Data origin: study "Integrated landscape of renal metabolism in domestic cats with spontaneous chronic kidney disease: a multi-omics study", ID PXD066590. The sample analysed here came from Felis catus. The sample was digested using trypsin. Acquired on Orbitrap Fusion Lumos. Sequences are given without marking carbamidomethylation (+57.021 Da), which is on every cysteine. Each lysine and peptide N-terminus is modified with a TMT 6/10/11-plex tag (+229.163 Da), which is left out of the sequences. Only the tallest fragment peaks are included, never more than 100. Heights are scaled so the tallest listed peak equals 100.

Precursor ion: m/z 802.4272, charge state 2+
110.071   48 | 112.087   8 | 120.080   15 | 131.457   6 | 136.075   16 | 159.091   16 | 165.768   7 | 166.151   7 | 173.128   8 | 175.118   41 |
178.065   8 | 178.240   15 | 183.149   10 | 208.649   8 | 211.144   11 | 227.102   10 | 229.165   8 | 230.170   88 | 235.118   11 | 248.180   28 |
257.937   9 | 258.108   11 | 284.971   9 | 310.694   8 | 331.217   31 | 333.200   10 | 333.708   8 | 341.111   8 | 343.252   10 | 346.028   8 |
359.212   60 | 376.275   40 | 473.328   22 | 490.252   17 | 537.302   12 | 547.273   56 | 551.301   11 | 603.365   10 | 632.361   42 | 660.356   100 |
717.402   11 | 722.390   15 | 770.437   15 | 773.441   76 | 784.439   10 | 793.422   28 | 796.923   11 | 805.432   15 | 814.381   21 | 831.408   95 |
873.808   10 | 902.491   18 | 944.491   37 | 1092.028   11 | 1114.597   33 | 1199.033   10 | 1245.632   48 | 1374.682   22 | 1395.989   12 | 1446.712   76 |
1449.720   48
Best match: EMGIIPSWGGATR (very high)
Monoisotopic mass: 1602.8391 Da
Protein: Ethylmalonyl-CoA decarboxylase (ECHDC1, A0ABI7XGP5)
Location: 186-198
Taxon: Felis catus
Neutral mass: 1602.840 Da
Residues the ladder does not order: P6-T12
Annotation: 112.087 immonium R-NH3, 159.091 immonium W, 175.118 y1, 183.149 int. IP-CO, 211.144 int. IP, 230.170 whole tag, 331.217 a1, 359.212 b1, 490.252 b2, 547.273 b3, 632.361 a4, 660.356 b4, 773.441 b5, 793.422 prec-H2O^2+, 814.381 y8-NH3, 831.408 y8, 944.491 y9, 1114.597 y11, 1245.632 y12